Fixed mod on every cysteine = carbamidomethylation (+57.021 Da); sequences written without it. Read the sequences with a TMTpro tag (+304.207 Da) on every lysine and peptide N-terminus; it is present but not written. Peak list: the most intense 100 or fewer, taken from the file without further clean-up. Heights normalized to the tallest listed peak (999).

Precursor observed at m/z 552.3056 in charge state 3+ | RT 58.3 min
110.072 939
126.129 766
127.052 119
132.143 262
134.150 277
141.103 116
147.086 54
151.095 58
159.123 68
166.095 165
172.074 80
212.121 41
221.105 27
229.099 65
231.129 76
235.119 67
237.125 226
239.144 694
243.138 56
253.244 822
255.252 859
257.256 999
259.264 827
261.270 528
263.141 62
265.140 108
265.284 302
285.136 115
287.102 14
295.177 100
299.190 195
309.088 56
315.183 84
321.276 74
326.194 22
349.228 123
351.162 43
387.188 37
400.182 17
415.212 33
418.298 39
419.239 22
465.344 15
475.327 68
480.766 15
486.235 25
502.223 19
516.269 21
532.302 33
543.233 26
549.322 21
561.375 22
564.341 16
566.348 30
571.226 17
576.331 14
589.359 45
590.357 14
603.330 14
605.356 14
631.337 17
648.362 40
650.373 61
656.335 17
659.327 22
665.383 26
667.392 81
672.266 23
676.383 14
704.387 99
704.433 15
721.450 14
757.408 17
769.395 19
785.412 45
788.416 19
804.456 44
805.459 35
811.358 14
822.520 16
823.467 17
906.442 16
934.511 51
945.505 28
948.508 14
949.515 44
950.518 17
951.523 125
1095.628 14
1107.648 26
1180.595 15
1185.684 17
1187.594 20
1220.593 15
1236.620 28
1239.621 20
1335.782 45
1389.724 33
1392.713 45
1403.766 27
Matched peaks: 566.348 [y2], 667.392 [y3], 804.456 [y4], 951.523 [y5], 1180.595 [y7], 418.298 [b1], 475.327 [b2], 589.359 [b3], 704.387 [b4], 549.322 [y2-NH3], 650.373 [y3-NH3], 934.511 [y5-NH3], 1220.593 [y8-NH3], 561.375 [a3], 110.072 [imm(H)], 126.129 [tag reporter], 132.143 [tag reporter], 134.150 [tag reporter], 590.357 [b3 isotope], 805.459 [y4 isotope]
Plausible peptides: {"LGNDFHTN[+0.9840]K": "fairly confident, 85%"}
Modifications: deamidation on N8; Calculated monoisotopic mass: 1653.8972 Da; Share of listed intensity explained: 27%; Measured neutral mass: 1653.895 Da; Order taken from the database: N8-K9

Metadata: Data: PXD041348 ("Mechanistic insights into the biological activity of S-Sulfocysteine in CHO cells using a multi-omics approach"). Source species: Cricetulus griseus. Recorded for this sample: run type: fraction series; strain: CHO-K1 GS; material: cells; extract: tryptic peptides, high pH reversed-phase fraction; fraction: fraction 4. The digesting enzyme was trypsin. Which instrument? timsTOF Pro.